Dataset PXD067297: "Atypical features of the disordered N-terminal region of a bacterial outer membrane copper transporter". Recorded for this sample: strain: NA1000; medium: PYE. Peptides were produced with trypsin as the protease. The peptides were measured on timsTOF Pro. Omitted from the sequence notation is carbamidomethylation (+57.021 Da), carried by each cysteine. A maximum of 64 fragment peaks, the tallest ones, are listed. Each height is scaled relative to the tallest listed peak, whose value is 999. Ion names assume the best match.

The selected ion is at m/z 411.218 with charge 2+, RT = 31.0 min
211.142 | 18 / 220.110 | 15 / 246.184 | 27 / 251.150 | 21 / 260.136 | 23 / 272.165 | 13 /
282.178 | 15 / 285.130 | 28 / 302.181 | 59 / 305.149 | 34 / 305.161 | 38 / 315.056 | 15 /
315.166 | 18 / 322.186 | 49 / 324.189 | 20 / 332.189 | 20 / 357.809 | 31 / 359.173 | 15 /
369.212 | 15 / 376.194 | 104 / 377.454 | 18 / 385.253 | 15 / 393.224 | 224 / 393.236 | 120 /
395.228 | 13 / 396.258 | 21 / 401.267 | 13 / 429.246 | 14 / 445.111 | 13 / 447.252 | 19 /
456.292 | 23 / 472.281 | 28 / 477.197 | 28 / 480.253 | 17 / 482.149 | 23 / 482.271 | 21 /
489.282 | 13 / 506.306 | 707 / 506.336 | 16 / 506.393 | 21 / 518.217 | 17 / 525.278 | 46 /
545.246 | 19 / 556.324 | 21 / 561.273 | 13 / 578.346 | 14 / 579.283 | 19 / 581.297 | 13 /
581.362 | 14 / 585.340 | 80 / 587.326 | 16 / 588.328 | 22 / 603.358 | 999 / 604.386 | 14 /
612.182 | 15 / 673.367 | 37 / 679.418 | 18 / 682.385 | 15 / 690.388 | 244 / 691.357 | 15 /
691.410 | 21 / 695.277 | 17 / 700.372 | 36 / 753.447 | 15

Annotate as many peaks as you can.
211.142 is PL internal; 282.178 is PLA internal; 302.181 is y5²⁺; 305.161 is y2-NH3; 322.186 is y2; 369.212 is SPLA internal; 376.194 is y3-NH3; 393.224 is y3; 429.246 is PLAF internal; 489.282 is y4-NH3; 506.306 is y4; 603.358 is y5; 673.367 is y6-NH3; 690.388 is y6

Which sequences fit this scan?
MSPLAFR (confidence 0.99)

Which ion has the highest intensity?
The identity of the m/z 603.358 peak is y5: the last 5 residues (PLAFR), charge 1+.